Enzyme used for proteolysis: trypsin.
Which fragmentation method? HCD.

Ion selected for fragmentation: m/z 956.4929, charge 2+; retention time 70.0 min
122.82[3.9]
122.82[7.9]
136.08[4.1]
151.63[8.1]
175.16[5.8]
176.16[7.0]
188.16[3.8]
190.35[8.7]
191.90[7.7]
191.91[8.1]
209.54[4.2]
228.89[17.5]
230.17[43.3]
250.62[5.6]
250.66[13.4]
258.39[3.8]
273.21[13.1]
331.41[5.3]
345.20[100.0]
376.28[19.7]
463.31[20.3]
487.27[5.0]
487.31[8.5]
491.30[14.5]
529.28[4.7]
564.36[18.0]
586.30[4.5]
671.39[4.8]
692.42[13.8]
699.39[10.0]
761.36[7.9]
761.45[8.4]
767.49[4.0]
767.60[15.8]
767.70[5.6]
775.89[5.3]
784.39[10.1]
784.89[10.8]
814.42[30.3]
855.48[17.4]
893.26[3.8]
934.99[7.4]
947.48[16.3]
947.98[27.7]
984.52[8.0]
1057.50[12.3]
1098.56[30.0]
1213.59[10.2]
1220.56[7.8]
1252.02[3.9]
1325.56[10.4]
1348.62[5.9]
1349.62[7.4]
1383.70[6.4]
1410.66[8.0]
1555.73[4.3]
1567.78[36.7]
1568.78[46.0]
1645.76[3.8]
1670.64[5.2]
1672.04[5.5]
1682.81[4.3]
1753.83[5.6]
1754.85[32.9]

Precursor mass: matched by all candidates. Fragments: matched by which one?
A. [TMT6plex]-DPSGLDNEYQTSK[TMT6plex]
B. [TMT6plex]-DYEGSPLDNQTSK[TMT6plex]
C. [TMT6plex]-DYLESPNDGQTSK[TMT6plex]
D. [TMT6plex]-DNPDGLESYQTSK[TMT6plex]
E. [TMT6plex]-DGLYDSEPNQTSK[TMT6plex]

(A)
Match counts for b and y ions: 19 for A, 9 for B, 9 for C, 11 for D and 9 for E.

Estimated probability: 99%
Matched peaks: [(136.08, "imm Y"), (230.17, "intact tag"), (345.20, "b1"), (376.28, "y1"), (463.31, "y2"), (529.28, "b3"), (564.36, "y3"), (586.30, "b4"), (671.39, "a5"), (692.42, "y4"), (699.39, "b5"), (784.39, "y12^2"), (784.89, "y12^2 13C"), (814.42, "b6"), (855.48, "y5"), (947.48, "parent-H2O^2"), (947.98, "parent-NH3^2"), (984.52, "y6"), (1057.50, "b8"), (1098.56, "y7"), (1213.59, "y8"), (1220.56, "b9"), (1348.62, "b10"), (1349.62, "b10 13C"), (1383.70, "y10"), (1567.78, "y12"), (1568.78, "y12 13C")]